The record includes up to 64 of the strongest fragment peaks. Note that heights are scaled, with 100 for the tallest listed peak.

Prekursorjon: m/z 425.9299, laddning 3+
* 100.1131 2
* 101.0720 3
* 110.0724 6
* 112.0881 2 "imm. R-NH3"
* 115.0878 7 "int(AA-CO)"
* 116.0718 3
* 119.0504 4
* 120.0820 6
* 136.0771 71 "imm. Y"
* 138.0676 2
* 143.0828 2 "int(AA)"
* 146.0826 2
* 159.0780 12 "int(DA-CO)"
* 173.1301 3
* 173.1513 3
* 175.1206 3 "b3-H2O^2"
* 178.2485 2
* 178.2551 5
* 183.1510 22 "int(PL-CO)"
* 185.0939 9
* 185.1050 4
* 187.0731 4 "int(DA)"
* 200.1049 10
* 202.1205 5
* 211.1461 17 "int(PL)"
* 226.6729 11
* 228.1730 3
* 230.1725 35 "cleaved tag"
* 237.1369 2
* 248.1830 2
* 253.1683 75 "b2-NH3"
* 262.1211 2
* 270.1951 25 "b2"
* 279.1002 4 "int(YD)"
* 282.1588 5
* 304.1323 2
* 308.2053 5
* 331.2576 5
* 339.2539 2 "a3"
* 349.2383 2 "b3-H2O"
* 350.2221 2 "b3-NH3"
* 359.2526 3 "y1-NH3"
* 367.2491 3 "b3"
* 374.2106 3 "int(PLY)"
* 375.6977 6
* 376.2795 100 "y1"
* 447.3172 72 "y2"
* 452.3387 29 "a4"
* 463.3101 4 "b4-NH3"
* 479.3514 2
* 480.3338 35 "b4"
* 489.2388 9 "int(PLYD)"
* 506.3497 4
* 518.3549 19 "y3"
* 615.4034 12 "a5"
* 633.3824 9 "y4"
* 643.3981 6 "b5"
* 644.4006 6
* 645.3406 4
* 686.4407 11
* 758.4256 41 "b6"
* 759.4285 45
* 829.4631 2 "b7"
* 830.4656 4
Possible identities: {"LRPLYDAAK(tmt)": "99%"}
Elemental formula: C56[13C]4H99N14[15N]O15; Calculated mass: 1274.7550 Da; Intensity explained: 77%; Backbone bonds with an ion: 7 of 8; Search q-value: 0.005; From protein: Aldehyde oxidase and xanthine dehydrogenase molybdopterin binding (Dhaf_3146, B8G1B6); Stretches of unproven order: L1-R2

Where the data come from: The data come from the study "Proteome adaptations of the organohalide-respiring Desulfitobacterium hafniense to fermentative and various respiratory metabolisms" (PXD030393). The sample originates from Desulfitobacterium hafniense DCB-2. The sample: strain: DCB-2; material: cells; extract: OFF-Gel peptide fraction; fraction: 11. The sample was digested using trypsin. Mass spectrometer: Orbitrap Fusion Lumos. Fragmentation method: HCD.